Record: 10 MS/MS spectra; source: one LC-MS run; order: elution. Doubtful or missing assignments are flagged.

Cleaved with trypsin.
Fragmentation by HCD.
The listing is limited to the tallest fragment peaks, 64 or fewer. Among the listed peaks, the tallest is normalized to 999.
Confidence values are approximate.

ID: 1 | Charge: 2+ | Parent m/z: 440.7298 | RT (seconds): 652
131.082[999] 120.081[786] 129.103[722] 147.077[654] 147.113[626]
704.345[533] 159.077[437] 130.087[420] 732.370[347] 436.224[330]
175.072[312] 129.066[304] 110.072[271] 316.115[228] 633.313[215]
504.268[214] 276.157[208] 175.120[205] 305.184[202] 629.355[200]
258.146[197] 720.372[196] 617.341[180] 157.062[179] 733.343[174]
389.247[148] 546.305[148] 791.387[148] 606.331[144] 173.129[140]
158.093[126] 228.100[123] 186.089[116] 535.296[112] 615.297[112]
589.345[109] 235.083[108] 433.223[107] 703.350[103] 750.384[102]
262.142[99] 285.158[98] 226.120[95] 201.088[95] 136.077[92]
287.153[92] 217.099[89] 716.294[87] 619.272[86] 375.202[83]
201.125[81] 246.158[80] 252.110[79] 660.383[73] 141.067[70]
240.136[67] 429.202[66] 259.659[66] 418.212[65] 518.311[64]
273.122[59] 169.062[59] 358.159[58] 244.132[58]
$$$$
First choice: SANAVMGTK via the M+2 peak
Confidence: 90%
Could also be: none
Ions assigned:
131.082	a2
129.103	y1-H2O
147.113	y1
159.077	b2
130.087	y1-NH3
436.224	y4
305.184	y3
720.372	y7
606.331	y6
535.296	y5
703.350	y7-NH3
285.158	int NAV
141.067	b2-H2O
418.212	y4-H2O
273.122	b3

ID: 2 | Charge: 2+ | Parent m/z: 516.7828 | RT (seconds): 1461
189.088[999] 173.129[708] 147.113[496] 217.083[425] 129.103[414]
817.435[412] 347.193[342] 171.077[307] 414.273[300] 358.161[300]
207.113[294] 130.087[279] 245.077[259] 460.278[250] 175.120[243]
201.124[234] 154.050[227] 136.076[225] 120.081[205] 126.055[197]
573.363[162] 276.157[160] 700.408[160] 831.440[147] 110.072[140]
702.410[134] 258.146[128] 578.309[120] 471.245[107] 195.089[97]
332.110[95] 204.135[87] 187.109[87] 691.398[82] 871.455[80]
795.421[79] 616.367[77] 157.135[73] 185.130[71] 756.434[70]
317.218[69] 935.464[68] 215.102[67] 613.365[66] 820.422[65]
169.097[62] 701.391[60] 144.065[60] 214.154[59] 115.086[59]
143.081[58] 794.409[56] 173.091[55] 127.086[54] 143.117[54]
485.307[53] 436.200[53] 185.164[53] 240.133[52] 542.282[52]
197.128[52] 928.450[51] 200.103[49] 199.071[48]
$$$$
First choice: TVMSGAAPLGK via the M+1 peak
Confidence: 99%
Could also be: none
Ions assigned:
173.129	a2
147.113	y1
129.103	y1-H2O
414.273	y4
130.087	y1-NH3
201.124	b2
700.408	y8
831.440	y9
204.135	y2
187.109	y2-NH3
317.218	y3
613.365	y7
485.307	y5
240.133	int AAP
200.103	int GAA

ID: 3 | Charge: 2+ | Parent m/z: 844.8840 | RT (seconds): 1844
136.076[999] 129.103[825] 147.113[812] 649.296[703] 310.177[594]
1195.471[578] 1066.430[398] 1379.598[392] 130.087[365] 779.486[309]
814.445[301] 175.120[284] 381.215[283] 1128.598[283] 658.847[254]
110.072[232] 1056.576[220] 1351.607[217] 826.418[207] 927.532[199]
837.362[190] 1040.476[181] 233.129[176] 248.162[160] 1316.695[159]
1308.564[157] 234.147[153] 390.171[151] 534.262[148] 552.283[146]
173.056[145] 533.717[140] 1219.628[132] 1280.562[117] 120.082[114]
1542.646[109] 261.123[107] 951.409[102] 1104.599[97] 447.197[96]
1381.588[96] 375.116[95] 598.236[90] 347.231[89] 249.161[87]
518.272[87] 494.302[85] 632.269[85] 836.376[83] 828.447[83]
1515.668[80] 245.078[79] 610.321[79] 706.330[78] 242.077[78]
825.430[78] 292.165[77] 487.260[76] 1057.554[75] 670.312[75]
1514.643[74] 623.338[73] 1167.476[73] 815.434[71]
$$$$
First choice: RFTEN(deam)GMNDELAYK
Confidence: 99%
Could also be: none
Ions assigned:
136.076	immonium Y
129.103	y1-H2O
147.113	y1
649.296	b5
310.177	y2
1195.471	b10
1066.430	b9
1379.598	b12
130.087	y1-NH3
381.215	y3
1351.607	a12
837.362	b7
1040.476	y9
1308.564	b11
534.262	b4
173.056	int N(deam)G
533.717	b9²⁺
1280.562	a11
120.082	immonium F
1542.646	b13
951.409	b8
598.236	b10²⁺
494.302	y4
632.269	b5-NH3
836.376	prec-NH3²⁺
245.078	int EN(deam)
292.165	y2-H2O
1514.643	y13-H2O
623.338	y5
1167.476	a10

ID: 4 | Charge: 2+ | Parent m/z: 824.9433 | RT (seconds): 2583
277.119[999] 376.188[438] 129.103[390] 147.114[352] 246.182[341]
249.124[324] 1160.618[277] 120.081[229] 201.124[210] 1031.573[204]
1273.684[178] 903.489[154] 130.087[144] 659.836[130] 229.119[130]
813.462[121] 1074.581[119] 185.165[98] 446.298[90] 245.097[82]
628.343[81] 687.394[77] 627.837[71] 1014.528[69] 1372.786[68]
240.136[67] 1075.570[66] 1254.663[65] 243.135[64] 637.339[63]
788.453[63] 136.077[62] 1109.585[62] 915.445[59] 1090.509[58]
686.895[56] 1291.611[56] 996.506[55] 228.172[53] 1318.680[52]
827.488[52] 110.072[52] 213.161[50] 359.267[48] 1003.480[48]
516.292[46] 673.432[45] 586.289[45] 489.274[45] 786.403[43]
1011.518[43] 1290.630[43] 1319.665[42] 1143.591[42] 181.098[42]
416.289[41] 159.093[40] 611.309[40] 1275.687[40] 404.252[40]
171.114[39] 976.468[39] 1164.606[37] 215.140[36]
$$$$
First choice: FEVIEKDDNLSIVK
Confidence: 75%
Could also be: none
Ions assigned:
277.119	b2
376.188	b3
129.103	y1-H2O
147.114	y1
246.182	y2
249.124	a2
1160.618	y10
120.081	immonium F
201.124	int LS
1031.573	y9
903.489	y8
130.087	y1-NH3
229.119	int EV
185.165	int VI-CO
446.298	y4
628.343	y11-H2O²⁺
687.394	y12²⁺+i
1372.786	y12
243.135	int IE
788.453	y7
1090.509	b9
686.895	y12²⁺
228.172	y2-H2O
213.161	int VI
359.267	y3
516.292	y9²⁺
673.432	y6
489.274	b4
1290.630	b11
1143.591	y10-NH3
976.468	b8
215.140	int IE-CO

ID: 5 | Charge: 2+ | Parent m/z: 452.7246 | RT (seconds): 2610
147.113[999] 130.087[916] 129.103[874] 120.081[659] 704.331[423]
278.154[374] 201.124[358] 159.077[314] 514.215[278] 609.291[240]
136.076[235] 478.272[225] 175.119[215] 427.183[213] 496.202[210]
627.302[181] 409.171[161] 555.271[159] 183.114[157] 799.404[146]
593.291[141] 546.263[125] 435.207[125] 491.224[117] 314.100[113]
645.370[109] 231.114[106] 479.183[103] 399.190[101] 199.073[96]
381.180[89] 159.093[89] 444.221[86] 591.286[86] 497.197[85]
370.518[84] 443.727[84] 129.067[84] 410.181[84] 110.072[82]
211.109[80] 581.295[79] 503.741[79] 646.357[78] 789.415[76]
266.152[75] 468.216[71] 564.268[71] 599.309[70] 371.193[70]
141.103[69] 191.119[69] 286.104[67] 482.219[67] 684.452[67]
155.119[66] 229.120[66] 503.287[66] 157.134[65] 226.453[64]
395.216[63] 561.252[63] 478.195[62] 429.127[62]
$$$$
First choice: DLT(-h2o)DSLMK
Confidence: 70%
Could also be: D(-h2o)LTDSLMK, probability 15%
Ions assigned (top candidate):
147.113	y1
130.087	y1-NH3
129.103	y1-H2O
278.154	y2
201.124	a2
514.215	b5
609.291	b6-H2O
478.272	y4
427.183	b4
496.202	b5-H2O
627.302	b6
409.171	b4-H2O
593.291	y5
399.190	a4
199.073	int T(-h2o)D
444.221	prec-NH3²⁺
443.727	prec-H2O²⁺
211.109	b2-H2O
789.415	y7
599.309	a6
286.104	int T(-h2o)DS
229.120	b2
395.216	y7²⁺

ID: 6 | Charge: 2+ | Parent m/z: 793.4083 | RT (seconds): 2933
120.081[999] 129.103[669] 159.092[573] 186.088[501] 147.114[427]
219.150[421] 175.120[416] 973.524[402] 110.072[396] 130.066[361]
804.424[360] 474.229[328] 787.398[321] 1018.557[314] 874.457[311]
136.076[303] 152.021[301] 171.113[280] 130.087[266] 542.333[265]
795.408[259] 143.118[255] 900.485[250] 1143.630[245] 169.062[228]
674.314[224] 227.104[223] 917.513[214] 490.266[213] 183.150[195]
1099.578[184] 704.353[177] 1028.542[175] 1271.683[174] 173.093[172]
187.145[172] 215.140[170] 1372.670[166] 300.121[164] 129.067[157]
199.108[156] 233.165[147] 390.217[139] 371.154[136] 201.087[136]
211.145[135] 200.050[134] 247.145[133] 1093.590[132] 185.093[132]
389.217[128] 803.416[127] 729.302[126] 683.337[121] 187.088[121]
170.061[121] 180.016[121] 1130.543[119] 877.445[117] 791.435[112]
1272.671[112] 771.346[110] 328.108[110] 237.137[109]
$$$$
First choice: GQEGAGIVAVN(deam)DDVLK
Confidence: 90%
Could also be: none
Ions assigned:
129.103	y1-H2O
186.088	b2
147.114	y1
973.524	y9
874.457	y8
130.087	y1-NH3
1143.630	y11
169.062	b2-NH3
704.353	y6
1271.683	y13
803.416	y7

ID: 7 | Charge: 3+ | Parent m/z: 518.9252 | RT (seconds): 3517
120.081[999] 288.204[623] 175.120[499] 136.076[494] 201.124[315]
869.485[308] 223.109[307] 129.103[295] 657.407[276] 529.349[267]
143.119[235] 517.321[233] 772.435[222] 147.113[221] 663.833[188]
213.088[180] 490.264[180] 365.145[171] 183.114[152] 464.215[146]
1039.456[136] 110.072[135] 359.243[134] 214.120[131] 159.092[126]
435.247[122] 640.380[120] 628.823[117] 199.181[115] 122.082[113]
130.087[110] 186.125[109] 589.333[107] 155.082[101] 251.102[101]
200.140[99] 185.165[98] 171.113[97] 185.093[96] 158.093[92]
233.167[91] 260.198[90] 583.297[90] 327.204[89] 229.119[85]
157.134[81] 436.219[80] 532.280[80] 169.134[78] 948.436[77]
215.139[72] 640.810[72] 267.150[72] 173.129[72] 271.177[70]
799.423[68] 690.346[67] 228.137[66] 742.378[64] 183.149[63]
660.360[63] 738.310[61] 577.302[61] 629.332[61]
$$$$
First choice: EVATEIETAVSDLR, carrying a sodium ion in place of a proton (+21.982 Da) at an undetermined site
Confidence: 40%
Could also be: none
Ions assigned:
288.204	y2
175.120	y1
201.124	a2
663.833	y12²⁺
490.264	y4
589.333	y5
158.093	y1-NH3
229.119	b2
948.436	b9-H2O
271.177	y2-NH3

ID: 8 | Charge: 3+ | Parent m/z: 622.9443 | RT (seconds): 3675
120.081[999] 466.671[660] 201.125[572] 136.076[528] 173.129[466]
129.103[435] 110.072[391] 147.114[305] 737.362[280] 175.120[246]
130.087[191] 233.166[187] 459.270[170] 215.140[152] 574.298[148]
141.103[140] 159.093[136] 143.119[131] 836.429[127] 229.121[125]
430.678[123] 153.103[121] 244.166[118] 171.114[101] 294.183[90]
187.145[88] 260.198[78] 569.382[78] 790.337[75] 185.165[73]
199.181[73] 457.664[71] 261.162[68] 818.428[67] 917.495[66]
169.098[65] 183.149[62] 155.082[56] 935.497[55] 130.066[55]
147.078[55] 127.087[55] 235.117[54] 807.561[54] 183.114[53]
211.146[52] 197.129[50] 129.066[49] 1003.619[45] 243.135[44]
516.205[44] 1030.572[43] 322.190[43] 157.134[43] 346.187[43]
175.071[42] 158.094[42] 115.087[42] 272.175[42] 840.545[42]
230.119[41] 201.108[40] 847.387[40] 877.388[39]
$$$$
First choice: SSLSAEGFDVVYDINGR with a calcium ion in place of two protons (+37.947 Da); the site is not settled
Confidence: 90%
Could also be: none
Ions assigned:
120.081	immonium F
136.076	immonium Y
737.362	y6
175.120	y1
459.270	y4
574.298	y5
836.429	y7
790.337	y14²⁺
818.428	y7-H2O
917.495	y8-H2O
935.497	y8
147.078	a2
346.187	y3
175.071	b2
158.094	y1-NH3

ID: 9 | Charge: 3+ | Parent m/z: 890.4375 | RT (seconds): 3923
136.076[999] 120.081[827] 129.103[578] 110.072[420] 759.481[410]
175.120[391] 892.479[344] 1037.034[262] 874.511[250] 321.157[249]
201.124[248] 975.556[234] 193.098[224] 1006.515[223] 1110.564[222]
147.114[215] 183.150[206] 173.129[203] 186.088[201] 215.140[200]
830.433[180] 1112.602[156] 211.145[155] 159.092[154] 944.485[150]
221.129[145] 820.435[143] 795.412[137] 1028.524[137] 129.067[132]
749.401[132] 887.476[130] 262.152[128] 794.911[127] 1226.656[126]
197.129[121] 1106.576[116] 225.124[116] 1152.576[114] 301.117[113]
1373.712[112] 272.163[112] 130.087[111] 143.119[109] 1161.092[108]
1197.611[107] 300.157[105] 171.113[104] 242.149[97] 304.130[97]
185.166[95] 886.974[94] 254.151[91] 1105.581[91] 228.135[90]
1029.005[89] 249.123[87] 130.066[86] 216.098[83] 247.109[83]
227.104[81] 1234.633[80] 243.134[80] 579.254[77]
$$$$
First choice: GAGYTFGQDIASQFNHTN(deam)GLTLISR
Confidence: 99%
Could also be: none
Ions assigned:
136.076	immonium Y
120.081	immonium F
110.072	immonium H
759.481	y7
175.120	y1
1037.034	y19²⁺
874.511	y8
201.124	int IS
975.556	y9
1110.564	y20²⁺
173.129	int IS-CO
186.088	b3
215.140	int LT
830.433	y15²⁺
1112.602	y10
944.485	y17²⁺
221.129	int TF-CO
795.412	y14²⁺+i
1028.524	y19-NH3²⁺
129.067	b2
887.476	y16²⁺+i
262.152	y2
794.911	y14²⁺
1226.656	y11
197.129	int LT-H2O
1152.576	y21-NH3²⁺
301.117	int GQD
1373.712	y12
272.163	int IAS
143.119	int GL-CO
1161.092	y21²⁺
300.157	int DIA
171.113	int GL
886.974	y16²⁺
254.151	int IAS-H2O
249.123	int TF
216.098	int SQ
579.254	b6-H2O

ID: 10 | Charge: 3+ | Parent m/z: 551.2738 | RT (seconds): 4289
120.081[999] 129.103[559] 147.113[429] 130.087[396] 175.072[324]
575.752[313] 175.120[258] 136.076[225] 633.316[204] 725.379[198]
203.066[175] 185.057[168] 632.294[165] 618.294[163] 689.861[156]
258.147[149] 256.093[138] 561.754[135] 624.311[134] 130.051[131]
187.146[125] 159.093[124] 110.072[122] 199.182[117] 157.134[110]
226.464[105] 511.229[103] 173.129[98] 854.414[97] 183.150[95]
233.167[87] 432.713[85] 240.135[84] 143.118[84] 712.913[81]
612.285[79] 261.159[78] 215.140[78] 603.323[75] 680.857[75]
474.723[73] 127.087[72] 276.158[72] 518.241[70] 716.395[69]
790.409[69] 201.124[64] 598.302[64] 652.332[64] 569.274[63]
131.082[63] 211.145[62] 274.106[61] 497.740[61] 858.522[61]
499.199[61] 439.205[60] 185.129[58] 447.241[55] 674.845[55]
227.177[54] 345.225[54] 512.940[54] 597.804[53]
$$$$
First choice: DSAIASLPVEELIEK and a calcium ion in place of two protons (+37.947 Da), position not fixed by the fragments
Confidence: 90%
Could also be: none
Ions assigned:
129.103	y1-H2O
147.113	y1
130.087	y1-NH3
175.072	a2
633.316	y11²⁺
725.379	y13²⁺
203.066	b2
185.057	b2-H2O
689.861	y12²⁺
258.147	y2-H2O
256.093	b3-H2O
624.311	y11-H2O²⁺
680.857	y12-H2O²⁺
276.158	y2
598.302	y10²⁺+i
274.106	b3
497.740	y8²⁺
597.804	y10²⁺